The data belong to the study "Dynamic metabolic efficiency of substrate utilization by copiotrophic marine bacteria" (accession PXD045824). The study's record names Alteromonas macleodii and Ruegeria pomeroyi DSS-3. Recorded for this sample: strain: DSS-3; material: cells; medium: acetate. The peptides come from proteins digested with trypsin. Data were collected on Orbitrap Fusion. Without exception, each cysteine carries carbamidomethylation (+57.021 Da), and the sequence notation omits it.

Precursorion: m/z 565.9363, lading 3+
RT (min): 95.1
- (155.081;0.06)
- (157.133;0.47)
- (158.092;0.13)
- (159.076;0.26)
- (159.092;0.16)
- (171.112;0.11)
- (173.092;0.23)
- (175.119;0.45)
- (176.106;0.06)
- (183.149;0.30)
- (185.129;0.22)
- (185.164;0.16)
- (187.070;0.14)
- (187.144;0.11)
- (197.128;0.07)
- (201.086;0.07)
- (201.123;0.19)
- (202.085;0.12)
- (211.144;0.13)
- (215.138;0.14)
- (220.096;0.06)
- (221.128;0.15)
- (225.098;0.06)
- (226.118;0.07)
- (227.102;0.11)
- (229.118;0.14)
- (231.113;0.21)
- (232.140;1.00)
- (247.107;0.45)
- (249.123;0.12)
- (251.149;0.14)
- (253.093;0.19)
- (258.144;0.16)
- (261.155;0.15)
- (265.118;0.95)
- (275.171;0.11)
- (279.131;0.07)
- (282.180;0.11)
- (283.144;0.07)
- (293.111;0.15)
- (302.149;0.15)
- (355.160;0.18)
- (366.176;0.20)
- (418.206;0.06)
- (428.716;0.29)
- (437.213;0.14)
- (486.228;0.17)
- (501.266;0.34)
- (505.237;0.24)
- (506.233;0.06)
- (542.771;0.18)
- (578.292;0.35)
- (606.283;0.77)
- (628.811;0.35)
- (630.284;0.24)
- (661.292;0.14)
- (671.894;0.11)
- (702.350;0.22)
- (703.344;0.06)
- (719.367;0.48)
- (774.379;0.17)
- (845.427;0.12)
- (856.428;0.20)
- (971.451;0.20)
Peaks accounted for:
ion	m/z
y2	232.140
a2	265.118
y6	606.283
y7	719.367
AL-CO internal	157.133
y1	175.119
y11^2	578.292
y12^2	628.811
y8^2	428.716
SA internal	159.076
y5	505.237
TA internal	173.092
AL internal	185.129
y13^2	702.350
FT-H2O internal	231.113
y9	971.451
y8	856.428
LDH internal	366.176
LD-CO internal	201.123
DH internal	253.093
y10^2	542.771
y9^2	486.228
b2	293.111
FT-CO internal	221.128
ALDH internal	437.213
HL internal	251.149
LT internal	215.138
LD internal	229.118
AD internal	187.070
y1-NH3	158.092
FT internal	249.123
LT-CO internal	187.144
LT-H2O internal	197.128
y4	418.206
DH-CO internal	225.098
TA-H2O internal	155.081
Candidates:
  EYFTALDHLTSADGR 99%
Elemental formula: C74H110N20O26
Theoretical neutral mass: 1694.7900 Da
Explained intensity: 70%
Organism: Ruegeria pomeroyi